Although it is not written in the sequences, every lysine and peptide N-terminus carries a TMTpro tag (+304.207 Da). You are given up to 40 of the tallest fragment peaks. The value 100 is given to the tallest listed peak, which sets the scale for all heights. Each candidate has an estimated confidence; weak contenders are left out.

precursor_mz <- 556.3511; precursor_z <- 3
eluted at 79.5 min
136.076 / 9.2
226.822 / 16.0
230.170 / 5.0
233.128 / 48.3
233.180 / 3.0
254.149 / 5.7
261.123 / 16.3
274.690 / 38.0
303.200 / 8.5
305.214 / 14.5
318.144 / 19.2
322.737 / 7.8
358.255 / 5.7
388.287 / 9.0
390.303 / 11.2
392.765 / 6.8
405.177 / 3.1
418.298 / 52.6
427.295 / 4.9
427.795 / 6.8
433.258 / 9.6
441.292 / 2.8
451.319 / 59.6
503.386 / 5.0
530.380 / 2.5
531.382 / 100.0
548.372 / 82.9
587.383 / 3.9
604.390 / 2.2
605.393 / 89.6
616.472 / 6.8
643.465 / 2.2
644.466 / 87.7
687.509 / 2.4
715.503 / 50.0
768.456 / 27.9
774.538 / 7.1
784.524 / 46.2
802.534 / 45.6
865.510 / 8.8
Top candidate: LLLASPYGPK
Est. probability: 0.99
Modifications: only the fixed ones
Elemental formula: C67[13C]14H133N13[15N]4O19
Monoisotopic mass: 1666.0315 Da
Mass error: -0.0 ppm
Share of listed intensity explained: 91%
Bond coverage: 9 of 9
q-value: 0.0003
Ions assigned:
136.076 / 9.2 Y immonium
226.822 / 16.0 none
230.170 / 5.0 none
233.128 / 48.3 internal PY-CO
233.180 / 3.0 none
254.149 / 5.7 none
261.123 / 16.3 internal PY
274.690 / 38.0 y2++
303.200 / 8.5 y3++
305.214 / 14.5 tag ion
318.144 / 19.2 internal PYG
322.737 / 7.8 none
358.255 / 5.7 none
388.287 / 9.0 none
390.303 / 11.2 a1
392.765 / 6.8 none
405.177 / 3.1 internal SPYG
418.298 / 52.6 b1
427.295 / 4.9 none
427.795 / 6.8 none
433.258 / 9.6 y5++
441.292 / 2.8 none
451.319 / 59.6 y1
503.386 / 5.0 a2
530.380 / 2.5 none
531.382 / 100.0 b2
548.372 / 82.9 y2
587.383 / 3.9 y3-H2O
604.390 / 2.2 none
605.393 / 89.6 y3
616.472 / 6.8 a3
643.465 / 2.2 none
644.466 / 87.7 b3
687.509 / 2.4 a4
715.503 / 50.0 b4
768.456 / 27.9 y4
774.538 / 7.1 a5
784.524 / 46.2 b5-H2O
802.534 / 45.6 b5
865.510 / 8.8 y5

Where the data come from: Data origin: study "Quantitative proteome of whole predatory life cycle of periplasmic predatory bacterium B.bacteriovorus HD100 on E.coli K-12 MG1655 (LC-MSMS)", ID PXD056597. The sample material stems from Bdellovibrio bacteriovorus HD100. Recorded for this sample: strain: HD100 and K-12 MG1655; material: cell pellet; genotype: wild type; medium: Ca/HEPES buffer. Cleavage enzyme: trypsin. The measurements were made on Orbitrap Fusion Lumos.